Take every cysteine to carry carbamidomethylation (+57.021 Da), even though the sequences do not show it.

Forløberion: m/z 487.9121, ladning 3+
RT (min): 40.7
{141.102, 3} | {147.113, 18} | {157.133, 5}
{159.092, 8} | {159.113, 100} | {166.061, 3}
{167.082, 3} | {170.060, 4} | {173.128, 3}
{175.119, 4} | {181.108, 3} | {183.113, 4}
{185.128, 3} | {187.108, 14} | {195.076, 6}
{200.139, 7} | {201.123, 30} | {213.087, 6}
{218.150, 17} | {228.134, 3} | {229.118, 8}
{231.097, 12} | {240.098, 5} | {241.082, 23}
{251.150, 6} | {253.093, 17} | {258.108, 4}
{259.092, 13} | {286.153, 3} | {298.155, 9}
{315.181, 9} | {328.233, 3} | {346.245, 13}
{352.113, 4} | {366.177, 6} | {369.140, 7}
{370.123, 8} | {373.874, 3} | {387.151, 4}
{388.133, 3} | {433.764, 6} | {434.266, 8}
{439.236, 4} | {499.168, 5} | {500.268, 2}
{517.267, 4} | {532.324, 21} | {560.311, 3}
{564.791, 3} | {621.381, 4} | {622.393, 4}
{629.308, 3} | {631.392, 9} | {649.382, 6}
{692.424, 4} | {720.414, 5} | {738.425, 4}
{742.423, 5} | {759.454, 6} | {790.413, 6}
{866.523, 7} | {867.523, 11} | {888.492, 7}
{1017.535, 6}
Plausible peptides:
#1 SVEEEEQVWKAK [99%]
Modified residues: none
Chemical formula: C64H100N16O23
Precursor mass error: -0.2 ppm
Bond coverage: 9 of 11
Source protein: Ribosome-binding protein 1 (RRBP1, F7D6P8)
Position in protein: 1169-1180
Neutral mass: 1460.714 Da
Order taken from the database: S1-V2
Assignments:
147.113 → y(1)
159.092 → Imm-W
159.113 → a(2)
187.108 → b(2)
200.139 → y(2)-H2O
201.123 → y(2)-NH3
218.150 → y(2)
228.134 → internal-QV
229.118 → internal-VE
231.097 → internal-EE-CO
240.098 → internal-EQ-H2O
241.082 → internal-EE-H2O
258.108 → internal-EQ
259.092 → internal-EE
286.153 → internal-VW
315.181 → internal-WK
328.233 → y(3)-H2O
346.245 → y(3)
369.140 → internal-EEQ-H2O
370.123 → internal-EEE-H2O
387.151 → internal-EEQ
388.133 → internal-EEE
500.268 → y(8)-H2O^2
532.324 → y(4)
564.791 → y(9)-H2O^2
629.308 → y(10)-H2O^2
631.392 → y(5)
742.423 → y(6)-NH3
759.454 → y(6)
888.492 → y(7)
1017.535 → y(8)

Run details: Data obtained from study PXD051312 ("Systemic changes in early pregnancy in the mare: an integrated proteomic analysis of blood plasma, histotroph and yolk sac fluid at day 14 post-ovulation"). The sample was obtained from Equus caballus. Digestion: trypsin. Note that fragmentation was by HCD.